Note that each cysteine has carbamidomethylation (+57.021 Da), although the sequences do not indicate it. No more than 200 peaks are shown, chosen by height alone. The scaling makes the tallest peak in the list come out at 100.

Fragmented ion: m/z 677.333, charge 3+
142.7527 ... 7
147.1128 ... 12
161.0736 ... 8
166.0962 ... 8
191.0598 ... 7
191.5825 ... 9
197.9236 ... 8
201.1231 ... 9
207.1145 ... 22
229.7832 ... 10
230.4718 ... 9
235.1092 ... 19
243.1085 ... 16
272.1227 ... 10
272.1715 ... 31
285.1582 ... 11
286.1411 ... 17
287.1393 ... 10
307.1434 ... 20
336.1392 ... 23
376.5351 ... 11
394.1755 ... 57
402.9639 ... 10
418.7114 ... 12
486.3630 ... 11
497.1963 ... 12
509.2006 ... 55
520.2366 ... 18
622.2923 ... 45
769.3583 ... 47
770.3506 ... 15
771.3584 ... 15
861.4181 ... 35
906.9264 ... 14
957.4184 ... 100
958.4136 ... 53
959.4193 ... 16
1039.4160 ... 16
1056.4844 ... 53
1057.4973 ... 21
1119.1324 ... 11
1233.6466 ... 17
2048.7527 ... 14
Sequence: FSIGDVNQLVGMFIDSCK
Reliability: 0.99
Modified residues: only the fixed ones; Elemental formula: C89H140N22O28S2; Theoretical neutral mass: 2028.9649 Da; Share of listed intensity explained: 68%; Precursor neutral mass: 2028.977 Da
Fragment annotation:
y(1): 147.1128
y(2): 307.1434
y(3): 394.1755
y(4): 509.2006
y(5): 622.2923
y(6): 769.3583
y(8): 957.4184
y(9): 1056.4844
b(2): 235.1092
b(5): 520.2366
b(8): 861.4181
a(2): 207.1145
internal-SI: 201.1231
internal-NQ: 243.1085
internal-GDV: 272.1227
internal-IGD: 286.1411
internal-GMF: 336.1392
y(8) iso1: 958.4136
y(8) iso2: 959.4193

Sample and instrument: Digest: trypsin. The data were collected using HCD fragmentation.